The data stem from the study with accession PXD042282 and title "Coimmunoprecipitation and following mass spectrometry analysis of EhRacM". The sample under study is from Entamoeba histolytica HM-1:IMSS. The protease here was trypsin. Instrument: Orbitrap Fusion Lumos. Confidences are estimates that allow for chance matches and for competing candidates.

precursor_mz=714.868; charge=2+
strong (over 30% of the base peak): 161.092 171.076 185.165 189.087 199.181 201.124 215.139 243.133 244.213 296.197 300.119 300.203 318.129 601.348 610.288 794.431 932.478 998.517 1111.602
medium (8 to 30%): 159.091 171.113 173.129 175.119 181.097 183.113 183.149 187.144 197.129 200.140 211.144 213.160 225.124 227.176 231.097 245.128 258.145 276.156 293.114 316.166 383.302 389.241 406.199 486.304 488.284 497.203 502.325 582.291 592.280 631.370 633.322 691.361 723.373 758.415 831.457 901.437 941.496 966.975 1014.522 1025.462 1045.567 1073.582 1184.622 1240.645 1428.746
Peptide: STELGFYELIEK
Est. probability: 99%
Modified residues: none | Monoisotopic mass: 1427.7184 Da | Share of listed intensity explained: 40% | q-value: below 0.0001 | Protein match: Acyl-CoA synthetase, putative (EHI_153060, C4LS98) | Organism: Entamoeba histolytica | Order taken from the database: S1-T2, E11-K12
Interpreted peaks: a(2) 161.09; b(2)-H2O 171.08; b(2) 189.09; y(2)-H2O 258.15; y(2) 276.16; b(3)-H2O 300.12; b(3) 318.13; y(3) 389.24; internal YEL 406.20; internal GFYE 497.20; y(4) 502.33; y(5) 631.37; y(6) 794.43; y(7) 941.50; y(8) 998.52; y(9) 1111.60; y(10) 1240.65